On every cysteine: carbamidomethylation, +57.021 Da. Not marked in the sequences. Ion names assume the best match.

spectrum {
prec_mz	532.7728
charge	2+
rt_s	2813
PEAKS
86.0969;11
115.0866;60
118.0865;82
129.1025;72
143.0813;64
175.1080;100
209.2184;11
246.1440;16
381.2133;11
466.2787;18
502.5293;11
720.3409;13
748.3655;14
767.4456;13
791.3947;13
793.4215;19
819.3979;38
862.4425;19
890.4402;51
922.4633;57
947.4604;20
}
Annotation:
  115.0866 a(2)
  118.0865 y(1)
  143.0813 b(2)
  175.1080 y(2)
  246.1440 y(3)
  720.3409 b(6)
  793.4215 y(7)
  819.3979 b(7)
  862.4425 a(8)
  890.4402 b(8)
  922.4633 y(8)
  947.4604 b(9)
Proposed peptides:
1. AAEYREVAGV: 99%
Modifications: none
Molecular formula: C46H73N13O16
Monoisotopic mass: 1063.5298 Da
Mass error: +1.1 ppm
Backbone bonds with an ion: 6 of 9
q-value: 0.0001
Stretches of unproven order: Y4-E6

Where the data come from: Sample species: Microbacterium sp. Conditions of this sample: strain: Viu2A. Digestion of the proteins employed trypsin. Instrument: Q Exactive HF.